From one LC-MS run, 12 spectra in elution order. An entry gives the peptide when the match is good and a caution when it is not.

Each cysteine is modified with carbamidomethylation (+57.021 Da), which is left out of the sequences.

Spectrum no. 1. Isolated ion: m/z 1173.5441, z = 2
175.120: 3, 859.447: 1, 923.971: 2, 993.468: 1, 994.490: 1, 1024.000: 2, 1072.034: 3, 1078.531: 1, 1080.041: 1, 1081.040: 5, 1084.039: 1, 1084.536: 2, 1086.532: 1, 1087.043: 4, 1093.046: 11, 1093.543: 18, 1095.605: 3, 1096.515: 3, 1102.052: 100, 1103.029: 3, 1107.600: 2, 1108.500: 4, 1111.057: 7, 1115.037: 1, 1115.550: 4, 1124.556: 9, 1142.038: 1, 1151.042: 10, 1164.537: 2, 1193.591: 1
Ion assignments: no ion series assigned
Leading candidate: unknown
Precursor neutral mass: 2345.074 Da

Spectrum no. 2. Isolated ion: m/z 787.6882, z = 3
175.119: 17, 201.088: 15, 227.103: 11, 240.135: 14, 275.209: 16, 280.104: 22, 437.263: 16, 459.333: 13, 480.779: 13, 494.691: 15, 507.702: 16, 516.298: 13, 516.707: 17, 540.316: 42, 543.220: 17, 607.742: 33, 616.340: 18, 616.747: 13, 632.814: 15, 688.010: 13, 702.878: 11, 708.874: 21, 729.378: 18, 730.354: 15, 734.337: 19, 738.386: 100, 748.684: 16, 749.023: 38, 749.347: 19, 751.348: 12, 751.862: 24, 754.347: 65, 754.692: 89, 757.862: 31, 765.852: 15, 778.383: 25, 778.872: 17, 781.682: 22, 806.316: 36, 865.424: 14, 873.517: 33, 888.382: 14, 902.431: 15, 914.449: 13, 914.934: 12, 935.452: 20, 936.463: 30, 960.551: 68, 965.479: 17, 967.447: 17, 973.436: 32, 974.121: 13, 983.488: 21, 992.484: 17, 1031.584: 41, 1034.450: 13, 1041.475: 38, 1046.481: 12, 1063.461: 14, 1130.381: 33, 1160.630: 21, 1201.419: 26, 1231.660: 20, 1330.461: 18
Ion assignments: no ion series assigned
Leading candidate: unidentified
Precursor neutral mass: 2360.043 Da

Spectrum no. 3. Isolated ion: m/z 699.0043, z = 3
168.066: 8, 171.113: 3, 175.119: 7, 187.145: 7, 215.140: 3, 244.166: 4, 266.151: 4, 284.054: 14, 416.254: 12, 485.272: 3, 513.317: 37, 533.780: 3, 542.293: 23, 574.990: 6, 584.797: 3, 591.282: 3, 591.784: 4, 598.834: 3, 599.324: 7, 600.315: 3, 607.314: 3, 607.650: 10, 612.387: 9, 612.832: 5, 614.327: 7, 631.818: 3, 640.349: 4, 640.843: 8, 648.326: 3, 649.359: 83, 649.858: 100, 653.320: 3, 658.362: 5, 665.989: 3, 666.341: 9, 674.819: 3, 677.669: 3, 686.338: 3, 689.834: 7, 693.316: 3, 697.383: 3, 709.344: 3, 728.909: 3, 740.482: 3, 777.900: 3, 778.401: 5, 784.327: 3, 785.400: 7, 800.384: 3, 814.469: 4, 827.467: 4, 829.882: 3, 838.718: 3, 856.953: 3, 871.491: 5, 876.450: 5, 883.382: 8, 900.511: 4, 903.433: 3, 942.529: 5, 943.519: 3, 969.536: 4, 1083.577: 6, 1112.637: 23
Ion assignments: no ion series assigned
Leading candidate: unknown
Precursor neutral mass: 2093.991 Da

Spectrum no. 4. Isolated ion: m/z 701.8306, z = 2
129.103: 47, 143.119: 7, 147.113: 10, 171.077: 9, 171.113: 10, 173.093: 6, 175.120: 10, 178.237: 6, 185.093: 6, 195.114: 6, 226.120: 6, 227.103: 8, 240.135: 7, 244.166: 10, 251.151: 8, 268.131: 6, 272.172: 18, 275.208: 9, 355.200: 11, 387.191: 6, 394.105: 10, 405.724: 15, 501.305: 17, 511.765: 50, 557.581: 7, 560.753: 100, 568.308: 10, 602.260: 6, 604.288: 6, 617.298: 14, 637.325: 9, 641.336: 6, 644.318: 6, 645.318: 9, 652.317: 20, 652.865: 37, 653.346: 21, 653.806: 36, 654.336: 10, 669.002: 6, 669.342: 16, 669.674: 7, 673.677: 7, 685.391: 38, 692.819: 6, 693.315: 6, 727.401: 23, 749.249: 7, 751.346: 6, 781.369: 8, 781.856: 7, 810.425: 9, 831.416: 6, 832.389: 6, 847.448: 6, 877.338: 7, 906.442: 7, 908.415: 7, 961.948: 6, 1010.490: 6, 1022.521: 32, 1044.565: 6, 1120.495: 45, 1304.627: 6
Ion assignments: no ion series assigned
Leading candidate: unidentified
Precursor neutral mass: 1401.647 Da

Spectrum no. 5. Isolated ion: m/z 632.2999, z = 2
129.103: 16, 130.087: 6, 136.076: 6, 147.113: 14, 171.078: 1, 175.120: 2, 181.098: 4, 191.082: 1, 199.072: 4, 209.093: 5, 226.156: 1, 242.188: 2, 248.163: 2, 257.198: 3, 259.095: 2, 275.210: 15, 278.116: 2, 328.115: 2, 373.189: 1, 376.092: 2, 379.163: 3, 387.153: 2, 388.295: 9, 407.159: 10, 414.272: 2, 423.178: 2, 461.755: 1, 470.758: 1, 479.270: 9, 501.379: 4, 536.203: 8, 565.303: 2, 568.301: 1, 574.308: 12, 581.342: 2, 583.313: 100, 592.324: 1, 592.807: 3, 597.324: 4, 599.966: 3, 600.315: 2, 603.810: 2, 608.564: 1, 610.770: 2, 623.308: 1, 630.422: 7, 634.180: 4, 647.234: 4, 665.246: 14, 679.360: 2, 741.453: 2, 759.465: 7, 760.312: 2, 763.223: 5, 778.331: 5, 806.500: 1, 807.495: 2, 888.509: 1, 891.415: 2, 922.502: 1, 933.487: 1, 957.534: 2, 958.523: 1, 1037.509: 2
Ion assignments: no ion series assigned
Leading candidate: no peptide assigned
Precursor neutral mass: 1262.585 Da

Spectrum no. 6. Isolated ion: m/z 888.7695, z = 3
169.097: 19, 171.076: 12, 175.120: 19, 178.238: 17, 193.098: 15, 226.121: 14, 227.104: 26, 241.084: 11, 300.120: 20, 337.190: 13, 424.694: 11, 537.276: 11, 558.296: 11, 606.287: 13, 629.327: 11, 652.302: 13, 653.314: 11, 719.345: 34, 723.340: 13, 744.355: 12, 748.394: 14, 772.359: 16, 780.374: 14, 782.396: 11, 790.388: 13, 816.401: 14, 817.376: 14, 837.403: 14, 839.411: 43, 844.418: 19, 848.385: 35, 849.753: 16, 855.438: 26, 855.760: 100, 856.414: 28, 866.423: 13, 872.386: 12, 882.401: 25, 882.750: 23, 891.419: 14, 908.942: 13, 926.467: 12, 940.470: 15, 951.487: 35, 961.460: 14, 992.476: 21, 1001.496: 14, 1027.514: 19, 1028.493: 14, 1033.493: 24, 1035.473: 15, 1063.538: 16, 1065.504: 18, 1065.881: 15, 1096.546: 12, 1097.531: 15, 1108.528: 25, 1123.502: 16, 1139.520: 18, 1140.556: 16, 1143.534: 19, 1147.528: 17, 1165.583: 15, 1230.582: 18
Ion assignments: no ion series assigned
Leading candidate: none found
Precursor neutral mass: 2663.287 Da

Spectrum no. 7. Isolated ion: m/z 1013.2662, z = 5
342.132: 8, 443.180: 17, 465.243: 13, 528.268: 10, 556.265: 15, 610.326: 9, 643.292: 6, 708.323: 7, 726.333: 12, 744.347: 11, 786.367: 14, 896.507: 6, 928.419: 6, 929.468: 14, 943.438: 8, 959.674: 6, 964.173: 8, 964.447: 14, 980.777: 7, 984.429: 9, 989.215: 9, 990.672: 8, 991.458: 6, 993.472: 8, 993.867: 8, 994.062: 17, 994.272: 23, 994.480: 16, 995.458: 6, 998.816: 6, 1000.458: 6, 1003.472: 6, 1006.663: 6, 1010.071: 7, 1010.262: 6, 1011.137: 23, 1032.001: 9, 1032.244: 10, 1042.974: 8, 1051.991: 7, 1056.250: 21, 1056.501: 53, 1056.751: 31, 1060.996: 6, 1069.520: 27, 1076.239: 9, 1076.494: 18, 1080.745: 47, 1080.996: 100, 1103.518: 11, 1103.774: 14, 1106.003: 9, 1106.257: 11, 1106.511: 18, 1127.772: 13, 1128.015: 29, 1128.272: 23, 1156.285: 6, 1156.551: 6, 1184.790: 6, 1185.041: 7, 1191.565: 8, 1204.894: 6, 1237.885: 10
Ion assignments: no ion series assigned
Leading candidate: no reliable match
Precursor neutral mass: 5061.295 Da

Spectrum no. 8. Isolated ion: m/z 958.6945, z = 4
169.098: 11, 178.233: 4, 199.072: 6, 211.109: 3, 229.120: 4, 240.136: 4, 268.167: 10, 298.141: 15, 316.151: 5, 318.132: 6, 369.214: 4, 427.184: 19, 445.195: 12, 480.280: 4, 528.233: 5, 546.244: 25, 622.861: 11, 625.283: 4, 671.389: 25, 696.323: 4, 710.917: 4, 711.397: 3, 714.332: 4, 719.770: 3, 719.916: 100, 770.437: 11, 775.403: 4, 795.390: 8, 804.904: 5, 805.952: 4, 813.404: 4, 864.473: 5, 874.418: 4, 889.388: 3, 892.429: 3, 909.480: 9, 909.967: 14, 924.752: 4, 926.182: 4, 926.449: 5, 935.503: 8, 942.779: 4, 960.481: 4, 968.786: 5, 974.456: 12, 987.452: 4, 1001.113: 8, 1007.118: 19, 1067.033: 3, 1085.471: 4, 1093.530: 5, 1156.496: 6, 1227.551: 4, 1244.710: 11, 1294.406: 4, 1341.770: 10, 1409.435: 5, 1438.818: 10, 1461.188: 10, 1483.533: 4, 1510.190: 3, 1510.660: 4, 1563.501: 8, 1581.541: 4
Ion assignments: 199.072 -> b2-H3PO4, 240.136 -> internal-APA, 480.280 -> y13(3+), 622.861 -> y11(2+), 671.389 -> y12(2+), 710.917 -> y13-H2O(2+), 711.397 -> y13-NH3(2+), 719.916 -> y13(2+), 926.449 -> y34(4+), 1244.710 -> y11, 1341.770 -> y12, 1438.818 -> y13
Leading candidate: ES(+79.97)WPGMGSGEAPAPQPPEEVT(+79.97)VPPAPPNRRPPSPR [45%] / ES(+79.97)WPGMGS(+79.97)GEAPAPQPPEEVTVPPAPPNRRPPSPR [10%] / ESWPGMGS(+79.97)GEAPAPQPPEEVT(+79.97)VPPAPPNRRPPSPR [5%]
These differ only in where the modification sits.
Precursor neutral mass: 3830.749 Da

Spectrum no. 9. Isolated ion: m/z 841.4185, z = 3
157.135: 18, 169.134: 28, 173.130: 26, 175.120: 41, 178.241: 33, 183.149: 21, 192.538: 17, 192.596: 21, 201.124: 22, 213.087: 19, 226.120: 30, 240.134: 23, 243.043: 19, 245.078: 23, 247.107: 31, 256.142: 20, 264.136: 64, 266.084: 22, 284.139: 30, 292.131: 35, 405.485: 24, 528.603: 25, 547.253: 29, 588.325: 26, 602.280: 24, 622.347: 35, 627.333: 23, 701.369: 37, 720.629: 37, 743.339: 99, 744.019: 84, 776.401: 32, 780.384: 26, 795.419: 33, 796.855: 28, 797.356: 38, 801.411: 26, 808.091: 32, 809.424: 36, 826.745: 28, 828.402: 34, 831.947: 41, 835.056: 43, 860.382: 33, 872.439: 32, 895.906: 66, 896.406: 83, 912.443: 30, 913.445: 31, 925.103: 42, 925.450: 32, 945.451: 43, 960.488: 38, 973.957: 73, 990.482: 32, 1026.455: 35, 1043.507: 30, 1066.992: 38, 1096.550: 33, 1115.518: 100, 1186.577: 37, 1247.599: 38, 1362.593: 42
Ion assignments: no ion series assigned
Leading candidate: unassigned
Precursor neutral mass: 2521.234 Da

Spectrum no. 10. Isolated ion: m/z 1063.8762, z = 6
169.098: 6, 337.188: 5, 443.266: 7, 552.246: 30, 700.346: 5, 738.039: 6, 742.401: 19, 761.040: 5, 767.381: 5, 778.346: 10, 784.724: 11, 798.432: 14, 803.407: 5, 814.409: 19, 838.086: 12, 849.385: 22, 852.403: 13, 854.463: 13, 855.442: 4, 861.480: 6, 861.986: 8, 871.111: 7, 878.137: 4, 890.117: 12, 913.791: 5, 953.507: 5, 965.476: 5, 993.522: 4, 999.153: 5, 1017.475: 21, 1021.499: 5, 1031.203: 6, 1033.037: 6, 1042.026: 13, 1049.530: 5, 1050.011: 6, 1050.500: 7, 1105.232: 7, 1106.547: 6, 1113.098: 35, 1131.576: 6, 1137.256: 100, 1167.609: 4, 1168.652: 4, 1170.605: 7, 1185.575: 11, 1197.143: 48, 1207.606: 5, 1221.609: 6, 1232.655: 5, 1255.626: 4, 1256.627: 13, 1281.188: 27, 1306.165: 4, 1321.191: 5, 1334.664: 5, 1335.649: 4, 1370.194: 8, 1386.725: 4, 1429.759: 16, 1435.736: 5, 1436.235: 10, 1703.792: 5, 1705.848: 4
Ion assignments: no ion series assigned
Leading candidate: no peptide assigned
Precursor neutral mass: 6377.214 Da

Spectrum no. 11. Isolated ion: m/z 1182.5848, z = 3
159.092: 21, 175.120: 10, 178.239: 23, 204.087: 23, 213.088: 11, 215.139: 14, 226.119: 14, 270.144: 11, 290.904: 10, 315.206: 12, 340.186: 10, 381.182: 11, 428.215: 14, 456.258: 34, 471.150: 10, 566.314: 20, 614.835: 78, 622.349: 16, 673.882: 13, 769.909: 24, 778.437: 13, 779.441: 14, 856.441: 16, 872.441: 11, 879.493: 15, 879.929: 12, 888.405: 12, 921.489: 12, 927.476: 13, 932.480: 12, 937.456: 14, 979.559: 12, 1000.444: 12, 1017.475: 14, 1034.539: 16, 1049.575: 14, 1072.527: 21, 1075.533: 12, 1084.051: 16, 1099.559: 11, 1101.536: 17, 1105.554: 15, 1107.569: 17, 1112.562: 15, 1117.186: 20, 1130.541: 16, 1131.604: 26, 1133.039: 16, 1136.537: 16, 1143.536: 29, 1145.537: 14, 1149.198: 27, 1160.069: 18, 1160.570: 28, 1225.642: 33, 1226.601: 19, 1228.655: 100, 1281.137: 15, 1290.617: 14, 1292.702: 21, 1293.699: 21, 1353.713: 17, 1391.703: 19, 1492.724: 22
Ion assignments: no ion series assigned
Leading candidate: none found
Precursor neutral mass: 3544.733 Da

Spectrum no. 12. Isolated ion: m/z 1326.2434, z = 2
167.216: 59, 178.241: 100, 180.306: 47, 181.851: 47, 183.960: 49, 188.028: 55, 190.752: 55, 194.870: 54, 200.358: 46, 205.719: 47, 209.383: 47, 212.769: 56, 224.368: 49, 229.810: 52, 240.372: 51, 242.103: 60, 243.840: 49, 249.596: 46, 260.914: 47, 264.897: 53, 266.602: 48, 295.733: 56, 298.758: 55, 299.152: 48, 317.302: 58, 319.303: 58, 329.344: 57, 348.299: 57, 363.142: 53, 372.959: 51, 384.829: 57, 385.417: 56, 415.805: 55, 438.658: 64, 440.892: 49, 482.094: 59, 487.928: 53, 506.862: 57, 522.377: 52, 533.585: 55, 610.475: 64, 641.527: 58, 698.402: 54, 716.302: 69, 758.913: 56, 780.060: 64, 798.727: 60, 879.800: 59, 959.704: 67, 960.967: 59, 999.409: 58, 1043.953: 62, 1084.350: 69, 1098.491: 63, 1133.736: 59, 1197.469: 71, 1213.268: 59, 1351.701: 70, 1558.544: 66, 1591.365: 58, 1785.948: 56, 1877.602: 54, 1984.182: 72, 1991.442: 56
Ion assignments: no ion series assigned
Leading candidate: unassigned
Precursor neutral mass: 2650.472 Da

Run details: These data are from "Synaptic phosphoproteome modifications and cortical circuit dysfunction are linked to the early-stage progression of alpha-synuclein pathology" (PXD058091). Taxonomy: Mus musculus. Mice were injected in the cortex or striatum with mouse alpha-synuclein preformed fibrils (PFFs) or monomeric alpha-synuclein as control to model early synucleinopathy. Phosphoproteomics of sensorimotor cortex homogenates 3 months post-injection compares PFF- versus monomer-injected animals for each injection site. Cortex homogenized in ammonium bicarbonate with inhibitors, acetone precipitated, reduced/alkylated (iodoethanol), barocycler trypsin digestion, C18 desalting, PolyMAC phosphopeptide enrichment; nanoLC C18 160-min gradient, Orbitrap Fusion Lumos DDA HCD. Recorded for this sample: strain: C57; material: sensorimotor cortex homogenate; treatment: alpha-synuclein preformed fibrils; time: 3 months post-injection; extract: phosphopeptide enrichment (PolyMAC). Digestion of the proteins employed trypsin. Note that the data were acquired on Orbitrap Fusion Lumos with HCD fragmentation.